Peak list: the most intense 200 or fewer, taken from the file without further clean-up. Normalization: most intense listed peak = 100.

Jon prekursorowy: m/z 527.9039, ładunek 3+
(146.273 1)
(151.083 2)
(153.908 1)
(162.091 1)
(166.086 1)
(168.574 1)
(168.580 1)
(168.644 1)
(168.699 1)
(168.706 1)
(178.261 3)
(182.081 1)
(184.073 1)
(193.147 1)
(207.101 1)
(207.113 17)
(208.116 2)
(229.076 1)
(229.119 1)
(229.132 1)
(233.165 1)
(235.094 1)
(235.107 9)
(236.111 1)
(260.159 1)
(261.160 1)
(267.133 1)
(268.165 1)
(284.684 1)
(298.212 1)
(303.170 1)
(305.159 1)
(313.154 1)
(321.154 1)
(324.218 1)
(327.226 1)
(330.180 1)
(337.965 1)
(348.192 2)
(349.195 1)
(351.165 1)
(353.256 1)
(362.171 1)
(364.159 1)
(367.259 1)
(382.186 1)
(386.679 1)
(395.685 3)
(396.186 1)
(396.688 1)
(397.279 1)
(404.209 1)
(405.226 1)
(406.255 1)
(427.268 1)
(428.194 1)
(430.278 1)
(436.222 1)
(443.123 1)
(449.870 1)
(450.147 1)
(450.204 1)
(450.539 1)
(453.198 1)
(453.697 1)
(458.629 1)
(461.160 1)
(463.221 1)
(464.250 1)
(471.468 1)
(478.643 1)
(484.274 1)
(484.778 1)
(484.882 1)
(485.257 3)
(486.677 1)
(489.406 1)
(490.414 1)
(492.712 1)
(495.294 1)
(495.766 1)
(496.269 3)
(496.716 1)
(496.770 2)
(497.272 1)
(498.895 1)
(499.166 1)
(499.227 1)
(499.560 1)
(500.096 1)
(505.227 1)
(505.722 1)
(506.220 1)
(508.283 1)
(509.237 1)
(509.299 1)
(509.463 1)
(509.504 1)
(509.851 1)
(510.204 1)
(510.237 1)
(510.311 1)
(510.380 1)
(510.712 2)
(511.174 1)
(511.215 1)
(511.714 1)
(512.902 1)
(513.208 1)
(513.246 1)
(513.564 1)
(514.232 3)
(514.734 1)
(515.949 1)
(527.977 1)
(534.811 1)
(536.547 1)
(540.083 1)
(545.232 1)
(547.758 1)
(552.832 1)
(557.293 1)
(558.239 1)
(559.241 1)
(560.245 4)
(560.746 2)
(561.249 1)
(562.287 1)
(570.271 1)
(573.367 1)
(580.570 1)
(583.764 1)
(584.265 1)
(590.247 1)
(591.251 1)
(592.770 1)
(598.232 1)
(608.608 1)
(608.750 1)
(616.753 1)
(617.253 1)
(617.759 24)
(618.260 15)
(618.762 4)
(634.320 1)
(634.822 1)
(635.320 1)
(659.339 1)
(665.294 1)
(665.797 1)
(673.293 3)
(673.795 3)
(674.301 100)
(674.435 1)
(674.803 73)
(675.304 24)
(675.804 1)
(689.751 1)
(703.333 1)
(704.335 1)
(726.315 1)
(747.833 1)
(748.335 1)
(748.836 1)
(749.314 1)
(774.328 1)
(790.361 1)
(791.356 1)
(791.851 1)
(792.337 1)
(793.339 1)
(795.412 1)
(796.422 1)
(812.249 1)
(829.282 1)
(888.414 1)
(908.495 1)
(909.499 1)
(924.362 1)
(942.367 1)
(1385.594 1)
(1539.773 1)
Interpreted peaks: y(1) +Y 182.081, y(5) 790.361, y(5)++ 395.685, y(6)++ +D 453.198, y(7)++ +D 510.712, y(8)++ +V 560.245, y(9)++ +D 617.759, y(10)++ +I 674.301, y(10)+++ 449.870, y(11)++ +F 747.833, y(11)+++ 498.895, b(2) +SF 235.107, b(3) +I 348.192, b(4) +D 463.221, b(5) +V 562.287, b(7) +DD 792.337, y(5)-H2O++ 386.679, y(9)-H2O++ 608.750, y(10)-H2O++ 665.294, b(3)-H2O 330.180, b(7)-H2O 774.328, a(2) 207.113, precursor++ 791.356, internal ID 229.119, internal FI-CO 233.165, internal FI 261.160, a(2) isotope 208.116, b(2) isotope 236.111, b(3) isotope 349.195, y(5)++ isotope 396.186, y(5)++ 2nd isotope 396.688, y(10)+++ isotope 450.204, y(10)+++ 2nd isotope 450.539, y(6)++ isotope 453.697, y(11)+++ isotope 499.227, y(11)+++ 2nd isotope 499.560, y(7)++ isotope 511.215, y(7)++ 2nd isotope 511.714, y(8)++ isotope 560.746, y(8)++ 2nd isotope 561.249, y(9)++ isotope 618.260, y(9)++ 2nd isotope 618.762, y(10)-H2O++ isotope 665.797, y(10)++ isotope 674.803, y(10)++ 2nd isotope 675.304, y(10)++ 3rd isotope 675.804, y(11)++ isotope 748.335, y(11)++ 2nd isotope 748.836, precursor++ isotope 791.851, b(7) isotope 793.339
Best candidate: SFIDVDDERWHY [confident]
Mods: none | Theoretical neutral mass: 1580.6896 Da | Precursor mass error: +0.2 ppm | Bonds covered: 8 of 11 | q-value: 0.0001 | Source protein: Histone acetyltransferase type B catalytic subunit (HAT1, O14929) | Species: Homo sapiens

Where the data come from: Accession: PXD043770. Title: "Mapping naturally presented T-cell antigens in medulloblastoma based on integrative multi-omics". Sample origin: Homo sapiens. Conditions of this sample: material: brain tumor tissue; clinical group: medulloblastoma; extract: HLA class I immunoprecipitation (W6/32). Note that the peptides were measured with no protease digestion. Spectra were recorded on Orbitrap Fusion Lumos using CID fragmentation.